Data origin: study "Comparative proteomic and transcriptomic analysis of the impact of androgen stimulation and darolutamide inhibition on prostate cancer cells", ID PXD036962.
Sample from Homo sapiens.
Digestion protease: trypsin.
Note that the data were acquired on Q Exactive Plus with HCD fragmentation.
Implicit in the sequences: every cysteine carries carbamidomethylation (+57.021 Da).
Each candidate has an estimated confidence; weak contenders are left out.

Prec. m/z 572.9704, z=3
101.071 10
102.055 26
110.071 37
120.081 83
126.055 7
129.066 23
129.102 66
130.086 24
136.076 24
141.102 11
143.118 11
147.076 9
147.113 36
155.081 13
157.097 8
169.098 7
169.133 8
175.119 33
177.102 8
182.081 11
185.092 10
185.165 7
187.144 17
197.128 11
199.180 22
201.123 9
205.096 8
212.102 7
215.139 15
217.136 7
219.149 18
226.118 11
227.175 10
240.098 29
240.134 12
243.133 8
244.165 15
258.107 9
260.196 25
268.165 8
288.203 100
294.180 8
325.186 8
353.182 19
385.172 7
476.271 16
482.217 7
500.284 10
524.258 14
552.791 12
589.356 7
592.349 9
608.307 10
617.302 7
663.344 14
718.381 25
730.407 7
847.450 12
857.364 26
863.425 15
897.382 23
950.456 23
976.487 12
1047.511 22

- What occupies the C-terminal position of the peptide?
  K, lysine.

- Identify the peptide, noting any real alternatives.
  1. EQLLEKEEEISELK: firm, 99%

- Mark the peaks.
  147.113 = y(1), 260.196 = y(2), 476.271 = y(4), 589.356 = y(5), 847.450 = y(7), 976.487 = y(8), 552.791 = y(9)++, 730.407 = y(12)++, 258.107 = b(2), 129.102 = y(1)-H2O, 130.086 = y(1)-NH3, 608.307 = y(10)-H2O++, 240.098 = b(2)-H2O, 353.182 = b(3)-H2O, 102.055 = a(1), 101.071 = Q immonium

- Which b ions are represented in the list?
  b2.

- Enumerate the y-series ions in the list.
  y1, y2, y4, y5, y7, y8, y9 and y12.